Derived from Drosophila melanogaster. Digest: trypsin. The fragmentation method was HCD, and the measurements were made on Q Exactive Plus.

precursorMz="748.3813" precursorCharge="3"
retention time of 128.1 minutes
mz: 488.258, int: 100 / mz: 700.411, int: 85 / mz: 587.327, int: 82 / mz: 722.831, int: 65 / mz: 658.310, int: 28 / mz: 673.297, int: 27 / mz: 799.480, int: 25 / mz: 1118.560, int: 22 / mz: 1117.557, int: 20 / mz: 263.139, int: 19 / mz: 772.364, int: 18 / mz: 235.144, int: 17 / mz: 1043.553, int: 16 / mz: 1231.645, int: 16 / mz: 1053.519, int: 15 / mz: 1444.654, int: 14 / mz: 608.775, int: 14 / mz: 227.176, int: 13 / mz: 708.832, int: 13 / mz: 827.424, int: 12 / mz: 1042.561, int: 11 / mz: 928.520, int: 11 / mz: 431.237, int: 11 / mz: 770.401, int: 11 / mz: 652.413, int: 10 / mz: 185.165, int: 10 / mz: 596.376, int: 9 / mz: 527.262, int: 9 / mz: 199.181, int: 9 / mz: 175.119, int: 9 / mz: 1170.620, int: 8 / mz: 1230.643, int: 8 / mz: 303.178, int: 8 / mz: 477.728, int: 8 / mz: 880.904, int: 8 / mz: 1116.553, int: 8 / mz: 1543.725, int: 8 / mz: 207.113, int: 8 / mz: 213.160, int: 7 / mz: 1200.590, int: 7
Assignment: VPFFHAAGPEFDEVLVGQGAR (high)
Mods: none; Precursor mass error: +2.2 ppm; Share of listed intensity explained: 69%; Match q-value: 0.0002; Protein: ATP-dependent zinc metalloprotease YME1L (YME1L, F3YDF1); Location: 363-383; Residues whose order the peaks leave open: V1-A7, P9-E10, G19-A20
Identified fragments:
y1 175.12
VL-CO internal 185.17
VL internal 213.16
y3 303.18
y4 431.24
y5 488.26
b10²⁺ 527.26
y6 587.33
b12²⁺ 658.31
y7 700.41
b13²⁺ 722.83
b7 770.40
b14²⁺ 772.36
y8 799.48
b8 827.42
y9 928.52
y10 1043.55
b10 1053.52
b11 1200.59
b13 1444.65
b14 1543.73